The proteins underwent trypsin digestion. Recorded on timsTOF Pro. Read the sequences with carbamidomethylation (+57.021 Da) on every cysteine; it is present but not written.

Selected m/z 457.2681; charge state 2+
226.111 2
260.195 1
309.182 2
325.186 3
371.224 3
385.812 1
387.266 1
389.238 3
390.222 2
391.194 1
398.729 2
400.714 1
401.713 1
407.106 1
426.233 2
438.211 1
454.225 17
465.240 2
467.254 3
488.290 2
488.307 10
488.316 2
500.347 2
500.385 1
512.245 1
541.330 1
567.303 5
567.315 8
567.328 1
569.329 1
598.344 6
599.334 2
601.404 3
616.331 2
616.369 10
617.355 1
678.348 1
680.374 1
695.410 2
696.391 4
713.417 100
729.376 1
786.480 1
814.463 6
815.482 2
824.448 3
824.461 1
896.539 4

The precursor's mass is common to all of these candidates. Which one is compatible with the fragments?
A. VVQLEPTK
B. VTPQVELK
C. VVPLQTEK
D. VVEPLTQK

Option B. Matching the b and y ions to the spectrum gives 2 for A, 7 for B, 1 for C and 1 for D.

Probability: 0.99
Annotated peaks: {"y(2)": 260.195, "PQV internal": 325.186, "y(3)-18": 371.224, "y(3)": 389.238, "y(7)-18^2+": 398.729, "b(4)": 426.233, "PQVE internal": 454.225, "y(4)": 488.307, "PQVEL internal": 567.315, "y(5)-17": 599.334, "y(5)": 616.369, "y(6)-18": 695.410, "y(6)-17": 696.391, "y(6)": 713.417, "y(7)": 814.463}